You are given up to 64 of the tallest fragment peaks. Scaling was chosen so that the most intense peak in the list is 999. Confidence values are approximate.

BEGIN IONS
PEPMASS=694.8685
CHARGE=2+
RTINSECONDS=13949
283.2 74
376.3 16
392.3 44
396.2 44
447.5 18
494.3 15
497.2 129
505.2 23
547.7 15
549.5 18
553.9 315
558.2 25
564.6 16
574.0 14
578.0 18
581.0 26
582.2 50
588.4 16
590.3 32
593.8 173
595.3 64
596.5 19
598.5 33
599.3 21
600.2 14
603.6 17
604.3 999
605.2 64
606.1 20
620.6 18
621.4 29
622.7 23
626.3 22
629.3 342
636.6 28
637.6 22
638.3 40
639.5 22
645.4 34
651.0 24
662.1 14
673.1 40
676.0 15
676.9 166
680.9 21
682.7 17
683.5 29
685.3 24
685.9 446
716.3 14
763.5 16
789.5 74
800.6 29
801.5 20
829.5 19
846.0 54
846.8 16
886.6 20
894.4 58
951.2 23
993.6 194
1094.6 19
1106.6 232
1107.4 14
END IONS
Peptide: (tmt)-QLYEMVLTY
Estimated confidence: probable
Modified residues: a TMT 6/10/11-plex tag on the N-terminus; Molecular formula: C62[13C]4H102N11[15N]O18S; Calculated mass: 1387.7260 Da; Intensity explained: 24%; Protein: Tripeptidyl-peptidase 2 (Tpp2, Q64560); Species: Rattus norvegicus; Residues the ladder does not order: Q1-E4, T8-Y9
Annotation:
- p-H2O++, 685.9
- b7, 1106.6
- b6, 993.6
- y2, 283.2
- b5, 894.4
- y3, 396.2
- y5, 626.3
- b7 isotope, 1107.4

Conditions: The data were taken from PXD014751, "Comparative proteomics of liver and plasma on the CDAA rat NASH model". Source organism: Rattus norvegicus. Cleavage enzyme: trypsin. Setup: Orbitrap Fusion Lumos, CID. The fragment scans are low resolution (about ±0.5 m/z).